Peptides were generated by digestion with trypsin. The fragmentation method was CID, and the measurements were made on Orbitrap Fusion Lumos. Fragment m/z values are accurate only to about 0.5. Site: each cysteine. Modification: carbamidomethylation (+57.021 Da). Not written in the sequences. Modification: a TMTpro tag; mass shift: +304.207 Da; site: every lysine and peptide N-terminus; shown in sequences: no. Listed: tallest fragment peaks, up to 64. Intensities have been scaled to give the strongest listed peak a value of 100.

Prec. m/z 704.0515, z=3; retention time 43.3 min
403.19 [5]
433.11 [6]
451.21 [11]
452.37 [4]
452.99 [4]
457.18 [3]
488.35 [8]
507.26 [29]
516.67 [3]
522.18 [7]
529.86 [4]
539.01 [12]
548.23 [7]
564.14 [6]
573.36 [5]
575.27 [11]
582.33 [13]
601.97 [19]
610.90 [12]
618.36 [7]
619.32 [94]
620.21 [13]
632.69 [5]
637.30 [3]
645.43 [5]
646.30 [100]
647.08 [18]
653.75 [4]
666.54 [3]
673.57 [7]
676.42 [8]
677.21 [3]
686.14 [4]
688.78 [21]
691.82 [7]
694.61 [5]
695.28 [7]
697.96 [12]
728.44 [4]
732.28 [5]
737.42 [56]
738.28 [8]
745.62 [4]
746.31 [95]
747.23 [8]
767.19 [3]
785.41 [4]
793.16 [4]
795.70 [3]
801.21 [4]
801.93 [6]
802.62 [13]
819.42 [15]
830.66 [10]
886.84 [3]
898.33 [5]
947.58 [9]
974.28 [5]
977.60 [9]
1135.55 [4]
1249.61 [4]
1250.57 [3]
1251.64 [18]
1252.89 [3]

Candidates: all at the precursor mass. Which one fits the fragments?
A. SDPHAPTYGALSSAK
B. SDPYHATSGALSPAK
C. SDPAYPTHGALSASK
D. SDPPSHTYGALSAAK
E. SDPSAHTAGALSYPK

SDPYHATSGALSPAK, labeled B.

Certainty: near certain
Identified fragments:
451.21: y1
452.37: y1 isotope
507.26: b2
539.01: b7²⁺
582.33: b8²⁺
601.97: b9-H2O²⁺
610.90: b9²⁺
619.32: y3
620.21: y3 isotope
646.30: b10²⁺
697.96: precursor-H2O³⁺
737.42: b12-H2O²⁺
746.31: b12²⁺
802.62: y13²⁺
819.42: y5
830.66: b14²⁺
947.58: y7
1135.55: y9